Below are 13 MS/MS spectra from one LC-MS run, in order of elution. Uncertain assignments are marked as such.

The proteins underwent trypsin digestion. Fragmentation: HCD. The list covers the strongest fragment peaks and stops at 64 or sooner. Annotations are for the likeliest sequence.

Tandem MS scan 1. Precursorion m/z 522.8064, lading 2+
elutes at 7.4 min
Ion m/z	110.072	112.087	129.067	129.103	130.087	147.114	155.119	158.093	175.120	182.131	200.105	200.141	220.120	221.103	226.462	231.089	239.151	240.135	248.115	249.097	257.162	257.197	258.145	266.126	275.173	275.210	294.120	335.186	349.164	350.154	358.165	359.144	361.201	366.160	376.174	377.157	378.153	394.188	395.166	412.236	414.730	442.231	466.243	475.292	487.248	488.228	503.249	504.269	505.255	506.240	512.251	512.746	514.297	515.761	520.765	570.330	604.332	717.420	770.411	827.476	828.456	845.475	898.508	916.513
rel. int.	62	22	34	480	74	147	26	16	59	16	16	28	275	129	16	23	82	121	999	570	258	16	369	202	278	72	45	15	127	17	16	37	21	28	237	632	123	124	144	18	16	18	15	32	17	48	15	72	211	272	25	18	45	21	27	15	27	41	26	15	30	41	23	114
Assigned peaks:
m/z 129.103: y1-H2O
m/z 130.087: y1-NH3
m/z 147.114: y1
m/z 182.131: b2-H2O
m/z 200.141: b2
m/z 275.210: y2
m/z 414.730: y7-NH3++
m/z 475.292: y4
m/z 514.297: precursor-NH3++
m/z 570.330: b5
m/z 604.332: y5
m/z 717.420: y6
m/z 770.411: b7
m/z 827.476: y7-H2O
m/z 828.456: y7-NH3
m/z 845.475: y7
m/z 898.508: b8
m/z 916.513: y8
Peptide call: KAQLEAEKK
Confidence in the match: 0.90
Theoretical neutral mass: 1043.5975 Da
Mass error: +0.7 ppm
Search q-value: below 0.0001

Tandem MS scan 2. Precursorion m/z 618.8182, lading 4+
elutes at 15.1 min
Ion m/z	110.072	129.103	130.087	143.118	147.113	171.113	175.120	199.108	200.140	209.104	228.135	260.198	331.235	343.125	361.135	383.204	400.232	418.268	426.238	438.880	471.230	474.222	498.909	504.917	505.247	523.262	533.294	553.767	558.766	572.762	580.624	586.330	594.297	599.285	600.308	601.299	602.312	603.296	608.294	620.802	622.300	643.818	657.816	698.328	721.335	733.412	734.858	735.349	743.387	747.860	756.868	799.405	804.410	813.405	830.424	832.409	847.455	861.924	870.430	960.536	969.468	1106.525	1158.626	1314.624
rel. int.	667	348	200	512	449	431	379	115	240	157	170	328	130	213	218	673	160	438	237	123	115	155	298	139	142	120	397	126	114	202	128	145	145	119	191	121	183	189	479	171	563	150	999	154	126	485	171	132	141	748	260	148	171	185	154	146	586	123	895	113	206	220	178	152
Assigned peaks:
m/z 110.072: imm. H
m/z 129.103: y1-H2O
m/z 130.087: y1-NH3
m/z 143.118: a2
m/z 147.113: y1
m/z 171.113: b2
m/z 199.108: int PT
m/z 200.140: int LN-CO
m/z 209.104: int HA
m/z 228.135: int LN
m/z 260.198: y2
m/z 331.235: y3
m/z 361.135: int SDSA
m/z 418.268: y4
m/z 426.238: int PTLN
m/z 438.880: b12+++
m/z 471.230: b13+++
m/z 504.917: b14+++
m/z 505.247: b14+++ isotope
m/z 523.262: b5
m/z 533.294: y5
m/z 553.767: b10++
m/z 580.624: b16+++
m/z 594.297: b6
m/z 602.312: y6-H2O
m/z 603.296: y6-NH3
m/z 622.300: b11++
m/z 657.816: b12++
m/z 733.412: y7
m/z 747.860: b14-H2O++
m/z 756.868: b14++
m/z 804.410: b15-H2O++
m/z 813.405: b15++
m/z 830.424: y8-NH3
m/z 832.409: b8
m/z 847.455: y8
m/z 861.924: b16-NH3++
m/z 870.430: b16++
m/z 960.536: y9
m/z 969.468: b9
m/z 1106.525: b10
m/z 1314.624: b12
Peptide call: VAQSHATHHHHAPTLNISDSALK
Confidence in the match: 0.99
Theoretical neutral mass: 2471.2418 Da
Mass error: +0.8 ppm
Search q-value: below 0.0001

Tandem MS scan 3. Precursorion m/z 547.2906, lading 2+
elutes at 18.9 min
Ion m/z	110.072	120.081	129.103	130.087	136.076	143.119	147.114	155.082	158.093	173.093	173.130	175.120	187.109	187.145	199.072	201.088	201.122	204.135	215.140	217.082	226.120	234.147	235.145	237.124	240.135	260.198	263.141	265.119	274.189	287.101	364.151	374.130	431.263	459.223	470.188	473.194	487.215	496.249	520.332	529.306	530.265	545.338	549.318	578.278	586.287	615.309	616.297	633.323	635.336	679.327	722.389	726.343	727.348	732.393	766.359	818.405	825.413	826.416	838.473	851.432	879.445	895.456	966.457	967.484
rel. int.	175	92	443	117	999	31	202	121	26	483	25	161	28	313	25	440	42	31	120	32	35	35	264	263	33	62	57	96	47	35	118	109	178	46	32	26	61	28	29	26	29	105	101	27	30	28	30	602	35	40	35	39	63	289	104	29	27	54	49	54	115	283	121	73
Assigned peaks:
m/z 129.103: y1-H2O
m/z 130.087: y1-NH3
m/z 147.114: y1
m/z 187.145: a2
m/z 201.122: y2-NH3
m/z 215.140: b2
m/z 237.124: y5-H2O++
m/z 578.278: y6
m/z 679.327: y7
m/z 766.359: y8
m/z 879.445: y9
Peptide call: TLLSTSEGSAK
Confidence in the match: 0.99
Theoretical neutral mass: 1092.5663 Da
Mass error: +0.3 ppm
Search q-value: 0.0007

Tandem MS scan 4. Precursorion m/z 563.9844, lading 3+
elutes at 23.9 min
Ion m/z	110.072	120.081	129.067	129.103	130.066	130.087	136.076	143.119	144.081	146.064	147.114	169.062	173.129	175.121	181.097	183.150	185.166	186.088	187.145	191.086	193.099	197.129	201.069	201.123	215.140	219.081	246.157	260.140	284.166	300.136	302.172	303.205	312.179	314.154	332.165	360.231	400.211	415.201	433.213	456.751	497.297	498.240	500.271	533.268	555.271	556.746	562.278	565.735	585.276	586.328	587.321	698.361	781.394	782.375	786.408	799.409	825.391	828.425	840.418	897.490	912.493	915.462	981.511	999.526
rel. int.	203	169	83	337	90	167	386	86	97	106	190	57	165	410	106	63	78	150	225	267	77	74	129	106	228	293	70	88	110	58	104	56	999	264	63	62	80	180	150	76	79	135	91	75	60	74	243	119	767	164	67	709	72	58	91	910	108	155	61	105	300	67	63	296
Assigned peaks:
m/z 110.072: imm. H
m/z 175.121: y1
m/z 360.231: y3
m/z 497.297: y4
m/z 897.490: y8
Peptide call: TTLLNHILTADHGKR
Confidence in the match: 0.85
Theoretical neutral mass: 1688.9322 Da
Mass error: -0.5 ppm
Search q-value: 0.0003

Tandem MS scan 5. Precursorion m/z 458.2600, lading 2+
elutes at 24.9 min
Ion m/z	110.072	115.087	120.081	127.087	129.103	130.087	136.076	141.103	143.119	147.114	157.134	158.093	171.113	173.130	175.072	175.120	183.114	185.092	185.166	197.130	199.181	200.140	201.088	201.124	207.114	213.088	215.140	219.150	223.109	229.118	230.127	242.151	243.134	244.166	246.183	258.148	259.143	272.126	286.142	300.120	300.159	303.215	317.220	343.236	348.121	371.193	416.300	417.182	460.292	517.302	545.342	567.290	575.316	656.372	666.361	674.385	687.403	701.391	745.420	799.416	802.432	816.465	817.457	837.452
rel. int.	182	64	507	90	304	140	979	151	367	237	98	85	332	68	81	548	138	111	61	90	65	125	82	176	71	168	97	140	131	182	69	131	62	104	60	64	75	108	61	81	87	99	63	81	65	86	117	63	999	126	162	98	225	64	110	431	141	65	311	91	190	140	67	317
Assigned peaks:
m/z 129.103: y1-H2O
m/z 130.087: y1-NH3
m/z 147.114: y1
m/z 201.124: a2
m/z 229.118: b2
m/z 246.183: y2
m/z 300.159: b3
m/z 317.220: y3
m/z 517.302: y5
m/z 687.403: y7
m/z 802.432: y8
Peptide call: LDAVAEAVK
Confidence in the match: 0.90
Theoretical neutral mass: 914.5073 Da
Mass error: -2.0 ppm
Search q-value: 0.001

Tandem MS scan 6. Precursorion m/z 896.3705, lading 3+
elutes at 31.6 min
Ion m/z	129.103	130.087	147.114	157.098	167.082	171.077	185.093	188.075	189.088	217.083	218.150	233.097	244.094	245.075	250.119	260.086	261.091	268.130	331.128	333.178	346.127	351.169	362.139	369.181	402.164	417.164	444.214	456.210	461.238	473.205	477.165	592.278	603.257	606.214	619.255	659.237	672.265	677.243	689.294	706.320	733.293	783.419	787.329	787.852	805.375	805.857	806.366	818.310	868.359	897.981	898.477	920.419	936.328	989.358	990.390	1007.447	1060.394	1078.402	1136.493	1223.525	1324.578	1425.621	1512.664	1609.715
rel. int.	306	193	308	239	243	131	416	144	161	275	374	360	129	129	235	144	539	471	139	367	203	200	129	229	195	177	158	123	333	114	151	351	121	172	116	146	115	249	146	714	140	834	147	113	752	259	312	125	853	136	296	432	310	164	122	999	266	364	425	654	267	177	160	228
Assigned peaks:
m/z 129.103: y1-H2O
m/z 130.087: y1-NH3
m/z 147.114: y1
m/z 157.098: int AP[Oxidation]-CO
m/z 171.077: int TS-H2O
m/z 185.093: int AP[Oxidation]
m/z 189.088: int TS
m/z 217.083: int TD
m/z 218.150: y2
m/z 233.097: a2
m/z 244.094: int QD
m/z 245.075: int DE
m/z 261.091: b2
m/z 331.128: int ASGD
m/z 333.178: y3
m/z 346.127: int ETD
m/z 362.139: b3
m/z 417.164: int TDEA
m/z 444.214: y4-NH3
m/z 461.238: y4
m/z 477.165: b4
m/z 592.278: y5
m/z 603.257: y11-H2O++
m/z 606.214: b5
m/z 619.255: int P[Oxidation]TTSES
m/z 659.237: b6-H2O
m/z 677.243: b6
m/z 689.294: y6-NH3
m/z 706.320: y6
m/z 920.419: y8
m/z 936.328: b9
m/z 989.358: b10-H2O
m/z 1007.447: y9
m/z 1060.394: b11-H2O
m/z 1078.402: b11
m/z 1136.493: y10
m/z 1223.525: y11
m/z 1324.578: y12
m/z 1425.621: y13
m/z 1609.715: y15
Peptide call: METDEASGDAAAP[Oxidation]TTSESDVNMQDAK
Confidence in the match: 0.99
Theoretical neutral mass: 2686.0858 Da
Mass error: +1.4 ppm

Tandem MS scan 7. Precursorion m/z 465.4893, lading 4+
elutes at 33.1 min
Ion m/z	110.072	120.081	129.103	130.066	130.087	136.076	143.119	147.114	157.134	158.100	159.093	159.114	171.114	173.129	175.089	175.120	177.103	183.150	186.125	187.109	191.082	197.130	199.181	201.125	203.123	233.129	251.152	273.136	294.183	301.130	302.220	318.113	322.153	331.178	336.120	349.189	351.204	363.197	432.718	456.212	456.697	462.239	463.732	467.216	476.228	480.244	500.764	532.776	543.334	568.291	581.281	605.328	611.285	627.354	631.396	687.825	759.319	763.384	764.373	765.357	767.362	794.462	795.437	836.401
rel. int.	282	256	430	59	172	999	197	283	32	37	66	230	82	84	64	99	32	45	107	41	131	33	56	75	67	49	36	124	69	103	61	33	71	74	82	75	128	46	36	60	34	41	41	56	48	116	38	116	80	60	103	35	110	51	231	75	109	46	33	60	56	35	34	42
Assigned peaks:
m/z 110.072: imm. H
m/z 120.081: imm. F
m/z 129.103: y1-H2O
m/z 130.087: y1-NH3
m/z 147.114: y1
m/z 173.129: a2
m/z 201.125: b2
m/z 294.183: y2
m/z 318.113: int MEG
m/z 351.204: y3
m/z 462.239: y4-H2O
m/z 480.244: y4
m/z 532.776: b10++
m/z 568.291: b11++
m/z 611.285: y5
m/z 687.825: y12++
Peptide call: ISVGKPEHTDALMEGFK
Confidence in the match: 0.99
Theoretical neutral mass: 1857.9295 Da
Mass error: -0.7 ppm
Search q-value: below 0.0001

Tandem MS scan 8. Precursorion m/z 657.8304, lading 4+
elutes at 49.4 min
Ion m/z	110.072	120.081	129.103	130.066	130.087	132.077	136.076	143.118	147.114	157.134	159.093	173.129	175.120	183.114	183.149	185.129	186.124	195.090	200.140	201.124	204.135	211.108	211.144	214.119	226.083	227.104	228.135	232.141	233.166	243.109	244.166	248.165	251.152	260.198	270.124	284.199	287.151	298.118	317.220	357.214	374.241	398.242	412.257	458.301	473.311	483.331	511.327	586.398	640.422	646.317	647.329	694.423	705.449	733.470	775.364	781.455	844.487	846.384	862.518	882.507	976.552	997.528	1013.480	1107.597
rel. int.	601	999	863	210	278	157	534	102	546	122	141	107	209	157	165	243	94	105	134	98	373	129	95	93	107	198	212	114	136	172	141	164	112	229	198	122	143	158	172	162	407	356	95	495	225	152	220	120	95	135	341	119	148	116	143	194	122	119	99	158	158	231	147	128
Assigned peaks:
m/z 110.072: imm. H
m/z 120.081: imm. F
m/z 129.103: y1-H2O
m/z 130.087: y1-NH3
m/z 136.076: imm. Y
m/z 147.114: y1
m/z 200.140: a2
m/z 211.108: b2-NH3
m/z 228.135: b2
m/z 248.165: y2
m/z 458.301: y4
m/z 586.398: y5
m/z 733.470: y6
m/z 844.487: y7-H2O
m/z 862.518: y7
m/z 976.552: y8
m/z 1107.597: y9
Peptide call: INQFFYGHTDGLQMNEFKPITK
Confidence in the match: 0.90
Theoretical neutral mass: 2627.2842 Da
Mass error: +3.1 ppm
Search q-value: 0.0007

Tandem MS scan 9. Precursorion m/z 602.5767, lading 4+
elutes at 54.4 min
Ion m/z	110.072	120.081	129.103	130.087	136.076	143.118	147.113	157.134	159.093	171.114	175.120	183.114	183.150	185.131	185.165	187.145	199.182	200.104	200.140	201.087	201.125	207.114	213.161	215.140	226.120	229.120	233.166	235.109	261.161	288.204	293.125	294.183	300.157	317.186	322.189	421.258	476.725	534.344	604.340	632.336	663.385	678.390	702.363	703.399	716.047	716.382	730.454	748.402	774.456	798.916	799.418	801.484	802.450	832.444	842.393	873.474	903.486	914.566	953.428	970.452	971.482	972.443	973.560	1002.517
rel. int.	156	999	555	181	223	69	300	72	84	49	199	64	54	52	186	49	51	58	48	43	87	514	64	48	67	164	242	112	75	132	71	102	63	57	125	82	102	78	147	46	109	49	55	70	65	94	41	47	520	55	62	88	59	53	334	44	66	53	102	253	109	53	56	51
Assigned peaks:
m/z 110.072: imm. H
m/z 129.103: y1-H2O
m/z 130.087: y1-NH3
m/z 147.113: y1
m/z 703.399: b13++
m/z 873.474: y8
m/z 1002.517: y9
Peptide call: SKADHGVELLNKLEAGLDELQK
Confidence in the match: 0.60

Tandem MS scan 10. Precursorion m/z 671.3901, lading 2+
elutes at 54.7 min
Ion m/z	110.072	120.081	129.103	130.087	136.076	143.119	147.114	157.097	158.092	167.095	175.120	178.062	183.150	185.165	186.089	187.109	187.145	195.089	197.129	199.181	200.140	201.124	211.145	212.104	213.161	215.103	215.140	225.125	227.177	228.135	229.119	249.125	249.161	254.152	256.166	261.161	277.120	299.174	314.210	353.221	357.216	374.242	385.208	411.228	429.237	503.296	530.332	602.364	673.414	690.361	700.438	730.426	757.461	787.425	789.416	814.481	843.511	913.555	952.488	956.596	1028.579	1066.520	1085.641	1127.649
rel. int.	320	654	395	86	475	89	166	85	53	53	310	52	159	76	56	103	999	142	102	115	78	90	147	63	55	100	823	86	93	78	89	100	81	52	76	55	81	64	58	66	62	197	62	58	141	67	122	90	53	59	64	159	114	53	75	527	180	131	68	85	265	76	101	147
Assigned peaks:
m/z 129.103: y1-H2O
m/z 130.087: y1-NH3
m/z 147.114: y1
m/z 157.097: int VG
m/z 185.165: int LV-CO
m/z 187.109: int VD-CO
m/z 187.145: a2
m/z 197.129: b2-H2O
m/z 200.140: int NL-CO
m/z 213.161: int LV
m/z 215.103: int VD
m/z 215.140: b2
m/z 228.135: int NL
m/z 314.210: b3
m/z 357.216: y3-NH3
m/z 374.242: y3
m/z 411.228: b4-H2O
m/z 429.237: b4
m/z 530.332: y5
m/z 700.438: y7
m/z 757.461: y8
m/z 814.481: y9
m/z 913.555: y10
m/z 1028.579: y11
m/z 1127.649: y12
Peptide call: TLVDVGGGLGVNLK
Confidence in the match: 0.99
Theoretical neutral mass: 1340.7664 Da
Mass error: -0.5 ppm
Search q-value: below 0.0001

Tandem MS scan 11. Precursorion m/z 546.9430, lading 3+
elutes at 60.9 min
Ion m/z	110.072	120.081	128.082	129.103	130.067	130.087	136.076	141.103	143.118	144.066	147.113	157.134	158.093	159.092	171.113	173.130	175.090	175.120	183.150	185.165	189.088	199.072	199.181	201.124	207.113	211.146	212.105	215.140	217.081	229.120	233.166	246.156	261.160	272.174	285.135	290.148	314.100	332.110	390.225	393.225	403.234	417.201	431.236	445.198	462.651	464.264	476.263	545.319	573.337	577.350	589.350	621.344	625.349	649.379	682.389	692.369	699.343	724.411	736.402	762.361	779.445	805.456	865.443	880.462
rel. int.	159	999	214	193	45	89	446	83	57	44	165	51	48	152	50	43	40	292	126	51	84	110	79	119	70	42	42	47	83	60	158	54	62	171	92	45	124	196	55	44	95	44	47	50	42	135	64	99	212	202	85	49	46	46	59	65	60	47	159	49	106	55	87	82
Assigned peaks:
m/z 120.081: imm. F
m/z 136.076: imm. Y
m/z 158.093: y1-NH3
m/z 175.120: y1
m/z 290.148: y2
m/z 403.234: y3
m/z 573.337: y5
m/z 736.402: y6
m/z 865.443: y7
Peptide call: FNAQEALEYGLIDR
Confidence in the match: 0.90
Theoretical neutral mass: 1637.8049 Da
Mass error: +1.4 ppm
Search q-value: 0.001

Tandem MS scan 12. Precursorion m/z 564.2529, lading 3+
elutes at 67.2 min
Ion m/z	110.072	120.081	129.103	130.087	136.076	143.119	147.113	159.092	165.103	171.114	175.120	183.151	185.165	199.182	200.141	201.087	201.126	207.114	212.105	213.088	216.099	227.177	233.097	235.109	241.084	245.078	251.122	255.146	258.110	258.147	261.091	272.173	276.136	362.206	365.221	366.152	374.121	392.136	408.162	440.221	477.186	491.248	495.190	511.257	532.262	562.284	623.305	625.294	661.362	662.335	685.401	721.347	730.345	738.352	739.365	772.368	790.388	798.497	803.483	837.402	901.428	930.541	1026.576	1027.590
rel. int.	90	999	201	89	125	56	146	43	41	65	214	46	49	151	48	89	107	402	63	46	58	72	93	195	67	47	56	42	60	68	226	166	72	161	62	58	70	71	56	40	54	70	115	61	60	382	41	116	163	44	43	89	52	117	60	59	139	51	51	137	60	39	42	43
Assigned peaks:
m/z 120.081: imm. F
m/z 129.103: y1-H2O
m/z 130.087: y1-NH3
m/z 143.119: int VA-CO
m/z 147.113: y1
m/z 171.114: int VA
m/z 201.087: int AE
m/z 207.114: a2
m/z 216.099: int SQ
m/z 233.097: int ME-CO
m/z 235.109: b2
m/z 258.110: int QE
m/z 258.147: y2-NH3
m/z 261.091: int ME
m/z 276.136: int FQ
m/z 362.206: y3
m/z 366.152: b3
m/z 408.162: int FME
m/z 477.186: b4-H2O
m/z 491.248: y4
m/z 495.190: b4
m/z 562.284: y5
m/z 661.362: y6
m/z 790.388: y7
m/z 901.428: y8-NH3
Peptide call: SFMEMFQEVAESQK
Confidence in the match: 0.99
Theoretical neutral mass: 1689.7378 Da
Mass error: -0.6 ppm
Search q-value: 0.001

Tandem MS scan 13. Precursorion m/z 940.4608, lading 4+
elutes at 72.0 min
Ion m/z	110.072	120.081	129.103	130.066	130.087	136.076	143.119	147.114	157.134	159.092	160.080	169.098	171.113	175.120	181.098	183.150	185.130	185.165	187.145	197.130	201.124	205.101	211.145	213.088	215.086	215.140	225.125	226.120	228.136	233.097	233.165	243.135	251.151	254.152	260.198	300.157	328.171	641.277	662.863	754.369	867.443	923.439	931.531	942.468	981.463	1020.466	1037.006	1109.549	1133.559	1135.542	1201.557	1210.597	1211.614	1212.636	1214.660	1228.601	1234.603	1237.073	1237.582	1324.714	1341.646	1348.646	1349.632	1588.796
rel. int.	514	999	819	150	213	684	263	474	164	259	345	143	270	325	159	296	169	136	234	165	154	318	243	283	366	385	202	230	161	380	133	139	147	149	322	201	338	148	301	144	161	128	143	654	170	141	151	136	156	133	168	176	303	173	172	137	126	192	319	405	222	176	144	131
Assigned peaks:
m/z 110.072: imm. H
m/z 120.081: imm. F
m/z 129.103: y1-H2O
m/z 130.087: y1-NH3
m/z 147.114: y1
m/z 233.165: a2
m/z 243.135: y5-H2O++
m/z 260.198: y2
m/z 300.157: int ADI
m/z 923.439: y16++
m/z 981.463: y9
m/z 1037.006: y18++
m/z 1109.549: y10
m/z 1135.542: y20-NH3++
m/z 1201.557: y21++
m/z 1210.597: y11
m/z 1341.646: y12
Peptide call: IFQIHTGKMTLSDDVNLEEFVMTKDEFSGADIK
Confidence in the match: 0.90
Theoretical neutral mass: 3757.8219 Da
Mass error: -2.1 ppm
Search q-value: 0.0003